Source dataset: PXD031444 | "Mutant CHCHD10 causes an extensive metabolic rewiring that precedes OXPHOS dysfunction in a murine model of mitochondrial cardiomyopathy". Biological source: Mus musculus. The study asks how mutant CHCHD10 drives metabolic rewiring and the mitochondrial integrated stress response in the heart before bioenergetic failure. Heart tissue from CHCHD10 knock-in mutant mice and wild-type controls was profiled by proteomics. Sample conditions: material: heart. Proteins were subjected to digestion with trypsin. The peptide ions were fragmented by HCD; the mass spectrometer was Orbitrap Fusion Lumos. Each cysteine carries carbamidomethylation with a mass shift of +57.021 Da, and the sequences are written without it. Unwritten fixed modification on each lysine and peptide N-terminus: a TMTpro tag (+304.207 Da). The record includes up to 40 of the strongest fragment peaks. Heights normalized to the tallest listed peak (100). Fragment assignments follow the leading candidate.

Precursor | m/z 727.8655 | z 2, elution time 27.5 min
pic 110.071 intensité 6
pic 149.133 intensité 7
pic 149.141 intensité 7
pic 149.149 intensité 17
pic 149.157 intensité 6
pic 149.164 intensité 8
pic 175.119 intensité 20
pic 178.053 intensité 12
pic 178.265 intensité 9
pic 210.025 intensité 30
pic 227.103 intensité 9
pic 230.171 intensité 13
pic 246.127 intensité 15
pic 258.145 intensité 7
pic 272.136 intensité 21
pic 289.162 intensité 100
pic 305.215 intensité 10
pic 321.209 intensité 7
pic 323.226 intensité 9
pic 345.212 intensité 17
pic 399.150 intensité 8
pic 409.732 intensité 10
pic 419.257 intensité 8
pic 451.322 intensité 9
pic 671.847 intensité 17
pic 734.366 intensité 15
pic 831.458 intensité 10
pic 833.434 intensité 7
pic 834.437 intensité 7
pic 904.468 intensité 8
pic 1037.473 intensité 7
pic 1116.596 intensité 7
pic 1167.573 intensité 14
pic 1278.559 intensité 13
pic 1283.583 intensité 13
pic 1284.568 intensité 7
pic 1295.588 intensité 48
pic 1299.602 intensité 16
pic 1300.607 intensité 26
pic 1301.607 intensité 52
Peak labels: {"289.162": "y2", "272.136": "y2-17", "175.119": "y1", "734.366": "b4", "305.215": "tag ion", "904.468": "b6", "419.257": "b1", "834.437": "b5+i", "833.434": "b5"}
Candidates, best first:
* NGEEVAFDNR - near certain, 99%
Mods: only the fixed ones | Formula: C55[13C]7H96N16[15N]2O22 | Error: +2.9 ppm | Cleavages seen: 6 of 9 | From protein: Titin (Ttn, A2ASS6) | Position in protein: 14558-14567 | Neutral mass: 1453.716 Da | Order not shown by the fragments: G2-E4, F7-D8